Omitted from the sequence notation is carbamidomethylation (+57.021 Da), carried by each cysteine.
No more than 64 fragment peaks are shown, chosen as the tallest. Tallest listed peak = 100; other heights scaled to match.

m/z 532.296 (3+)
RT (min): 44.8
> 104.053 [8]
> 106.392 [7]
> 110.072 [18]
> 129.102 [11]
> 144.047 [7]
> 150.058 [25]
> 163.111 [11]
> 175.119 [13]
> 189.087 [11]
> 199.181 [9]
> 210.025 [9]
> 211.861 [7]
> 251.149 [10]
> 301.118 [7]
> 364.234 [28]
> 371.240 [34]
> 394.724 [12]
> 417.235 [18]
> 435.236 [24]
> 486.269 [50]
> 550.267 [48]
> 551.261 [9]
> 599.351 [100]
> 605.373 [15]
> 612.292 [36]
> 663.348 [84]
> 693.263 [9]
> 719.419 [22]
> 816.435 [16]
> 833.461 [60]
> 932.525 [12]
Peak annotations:
175.119,y1
435.236,y3
550.267,y4
663.348,y5
364.234,b3
605.373,b5
719.419,b6
833.461,b7
417.235,b7^2
932.525,b8
371.240,y3-CH4SO
486.269,y4-CH4SO
599.351,y5-CH4SO
551.261,y9-NH3^2
816.435,b7-NH3
199.181,a2
251.149,int IH
104.053,M immonium
110.072,H immonium
Candidate peptides:
1. LIHLQNNVLDIM(+15.99)R, 0.99
Modifications: oxidation on M12
Elemental formula: C69H119N21O20S
Share of listed intensity explained: 79%
Backbone bonds with an ion: 8 of 12
Precursor neutral mass: 1593.866 Da

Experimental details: Proteins were proteolysed with trypsin. These are HCD spectra acquired on Q Exactive.